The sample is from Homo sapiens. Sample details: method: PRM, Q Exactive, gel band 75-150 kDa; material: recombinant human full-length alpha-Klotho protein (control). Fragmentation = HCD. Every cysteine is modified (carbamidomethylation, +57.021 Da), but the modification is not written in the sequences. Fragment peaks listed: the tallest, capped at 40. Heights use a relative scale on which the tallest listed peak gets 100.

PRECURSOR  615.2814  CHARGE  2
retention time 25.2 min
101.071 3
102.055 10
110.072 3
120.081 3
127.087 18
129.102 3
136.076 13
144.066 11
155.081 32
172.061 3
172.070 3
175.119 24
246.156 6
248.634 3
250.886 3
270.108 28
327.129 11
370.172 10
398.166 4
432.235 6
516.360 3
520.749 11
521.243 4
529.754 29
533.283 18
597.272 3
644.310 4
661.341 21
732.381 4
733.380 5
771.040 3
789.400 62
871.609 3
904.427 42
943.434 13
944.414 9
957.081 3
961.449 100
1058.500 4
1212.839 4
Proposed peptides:
#1 [+42.0106]-EPGDGAQTWAR | 99%
Elemental formula: C52H76N16O19
Mass error: +0.8 ppm
Bond coverage: 10 of 10
From protein: Klotho (KL, Q9UEF7)
Location: 34-44
Neutral mass: 1228.548 Da
Order not fixed by the main ion series: none
Explained peaks: y(9) at 961.449, y(7) at 789.400, y(8) at 904.427, internal PG at 155.081, y(10)^2 at 529.754, internal PGD at 270.108, y(1) at 175.119, y(5) at 661.341, y(4) at 533.283, internal PG-CO at 127.087, y(9)-H2O at 943.434, a(1) at 144.066, y(10)-H2O^2 at 520.749, internal PGDG at 327.129, Imm-E at 102.055, y(9)-NH3 at 944.414, y(2) at 246.156, y(3) at 432.235, y(6) at 732.381, y(10) at 1058.500, y(5)-NH3 at 644.310, y(10)-NH3^2 at 521.243, internal PGDGA at 398.166, Imm-Q at 101.071, b(1) at 172.061